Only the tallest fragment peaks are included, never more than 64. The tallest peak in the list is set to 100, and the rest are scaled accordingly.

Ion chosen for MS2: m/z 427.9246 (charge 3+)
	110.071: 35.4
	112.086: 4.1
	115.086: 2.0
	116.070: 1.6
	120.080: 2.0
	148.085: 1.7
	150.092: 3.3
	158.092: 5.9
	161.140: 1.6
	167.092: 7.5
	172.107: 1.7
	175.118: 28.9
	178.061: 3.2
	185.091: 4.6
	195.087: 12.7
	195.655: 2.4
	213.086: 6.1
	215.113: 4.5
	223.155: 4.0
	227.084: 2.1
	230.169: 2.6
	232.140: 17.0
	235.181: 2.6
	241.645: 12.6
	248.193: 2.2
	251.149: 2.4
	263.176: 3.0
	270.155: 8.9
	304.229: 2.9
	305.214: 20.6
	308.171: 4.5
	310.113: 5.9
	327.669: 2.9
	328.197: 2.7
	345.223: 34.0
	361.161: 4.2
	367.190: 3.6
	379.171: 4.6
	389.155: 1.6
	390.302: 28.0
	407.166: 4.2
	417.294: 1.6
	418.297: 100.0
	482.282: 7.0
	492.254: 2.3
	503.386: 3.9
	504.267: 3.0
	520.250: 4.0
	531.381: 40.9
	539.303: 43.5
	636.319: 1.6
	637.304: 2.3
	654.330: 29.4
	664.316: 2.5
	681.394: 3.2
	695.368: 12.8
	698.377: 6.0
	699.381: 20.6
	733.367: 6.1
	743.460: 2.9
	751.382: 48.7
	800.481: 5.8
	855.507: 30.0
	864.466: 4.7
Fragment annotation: 175.118 = y1 +R | 232.140 = y2 +G | 345.223 = y3 +I | 482.282 = y4 +H | 241.645 = y4++ | 539.303 = y5 +G | 270.155 = y5++ | 654.330 = y6 +D | 327.669 = y6++ | 751.382 = y7 +P | 864.466 = y8 +L | 418.297 = b1 +[TMTpro]-L | 531.381 = b2 +L | 743.460 = b4 +PD | 800.481 = b5 +G | 158.092 = y1-NH3 | 215.113 = y2-NH3 | 328.197 = y3-NH3 | 636.319 = y6-H2O | 637.304 = y6-NH3 | 733.367 = y7-H2O | 367.190 = y7-H2O++ | 390.302 = a1 | 503.386 = a2 | 167.092 = internal-GH-CO | 185.091 = internal-PD-CO | 195.087 = internal-GH | 213.086 = internal-PD | 223.155 = internal-HI-CO | 251.149 = internal-HI | 308.171 = internal-GHI | 310.113 = internal-DGH | 407.166 = internal-PDGH | 520.250 = internal-PDGHI | 110.071 = H immonium | 112.086 = R-NH3 immonium | 305.214 = cleaved tag
Proposed peptides:
1. [TMTpro]-LLPDGHIGR: very strong
Modified residues: a TMTpro tag on the N-terminus
Chemical formula: C51[13C]7H97N15[15N]2O15
Precursor mass error: -0.5 ppm
Share of listed intensity explained: 82%
Backbone bonds with an ion: 8 of 8
Order not fixed by the main ion series: none

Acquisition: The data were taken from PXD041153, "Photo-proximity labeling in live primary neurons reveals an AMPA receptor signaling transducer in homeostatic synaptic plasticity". Photo-proximity labeling with antibody-conjugated flavin photocatalysts was used in live primary rat neurons to biotinylate and recover proteins near the GluA1 subunit of AMPA receptors. Enriched proteins were quantified by TMT multiplexed proteomics to find interactors, leading to a calcium sensor involved in homeostatic plasticity. Sample details: organism: Rattus norvegicus; material: primary neurons. Proteolysis was carried out with trypsin. Measured on Orbitrap Exploris 480. Fragment peaks have been charge-reduced to 1+ wherever their charge could be determined.